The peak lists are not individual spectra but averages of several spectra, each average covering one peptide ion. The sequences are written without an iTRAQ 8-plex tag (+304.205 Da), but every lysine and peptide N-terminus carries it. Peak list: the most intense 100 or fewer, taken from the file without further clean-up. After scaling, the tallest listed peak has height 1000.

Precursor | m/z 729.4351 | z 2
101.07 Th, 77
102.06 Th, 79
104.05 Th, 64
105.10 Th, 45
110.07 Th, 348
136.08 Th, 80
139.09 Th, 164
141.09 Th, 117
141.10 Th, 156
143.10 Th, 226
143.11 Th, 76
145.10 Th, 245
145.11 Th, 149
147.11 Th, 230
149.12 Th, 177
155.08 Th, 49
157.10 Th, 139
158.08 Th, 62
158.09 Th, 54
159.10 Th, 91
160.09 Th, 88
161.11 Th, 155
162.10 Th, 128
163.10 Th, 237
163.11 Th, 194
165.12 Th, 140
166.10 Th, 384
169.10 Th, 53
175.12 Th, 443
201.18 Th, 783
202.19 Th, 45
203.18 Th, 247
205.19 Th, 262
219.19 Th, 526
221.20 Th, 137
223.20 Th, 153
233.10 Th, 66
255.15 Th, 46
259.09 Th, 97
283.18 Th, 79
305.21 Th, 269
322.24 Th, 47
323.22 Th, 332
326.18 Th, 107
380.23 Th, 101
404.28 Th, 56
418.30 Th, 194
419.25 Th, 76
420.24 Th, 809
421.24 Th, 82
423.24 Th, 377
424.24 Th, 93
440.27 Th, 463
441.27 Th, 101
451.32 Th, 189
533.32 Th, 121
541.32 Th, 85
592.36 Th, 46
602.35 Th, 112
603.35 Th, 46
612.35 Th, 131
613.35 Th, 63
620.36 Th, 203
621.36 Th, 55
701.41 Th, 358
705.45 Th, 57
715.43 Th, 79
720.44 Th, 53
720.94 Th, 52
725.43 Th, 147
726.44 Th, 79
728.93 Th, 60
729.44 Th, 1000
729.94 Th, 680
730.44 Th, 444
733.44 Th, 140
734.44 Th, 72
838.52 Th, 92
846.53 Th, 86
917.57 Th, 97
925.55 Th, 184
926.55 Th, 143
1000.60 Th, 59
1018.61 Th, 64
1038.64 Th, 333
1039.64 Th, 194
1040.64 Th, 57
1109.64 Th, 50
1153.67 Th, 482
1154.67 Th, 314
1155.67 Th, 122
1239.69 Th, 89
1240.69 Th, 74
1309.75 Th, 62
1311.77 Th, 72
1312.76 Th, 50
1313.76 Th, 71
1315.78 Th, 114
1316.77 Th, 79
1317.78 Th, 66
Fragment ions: y1-NH3 158.09, y1 175.12, intact tag 305.21, y3-NH3 326.18, b1 420.24, b1+i 421.24, y4-NH3 423.24, y4-NH3+i 424.24, b2 533.32, y5 541.32, a3 592.36, b3-H2O 602.35, b3-H2O+i 603.35, y6 612.35, y6+i 613.35, b3 620.36, b3+i 621.36, a4 705.45, b4-H2O 715.43, p-H2O^2 720.44, p-H2O^2+i 720.94, y7 725.43, y7+i 726.44, p^2 729.44, p^2+i 729.94, p^2+2i 730.44, b4 733.44, b4+i 734.44, y8 838.52, b5 846.53, b6 917.57, y9 925.55, y9+i 926.55, b7-H2O 1000.60, b7 1018.61, y10 1038.64, y10+i 1039.64, y10+2i 1040.64
Peptide: DLSIIATPPAR
Match confidence: 99%
Monoisotopic mass: 1456.8556 Da
Share of listed intensity explained: 42%
Species: Escherichia coli

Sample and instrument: The sample originates from Escherichia coli. The method of fragmentation was HCD.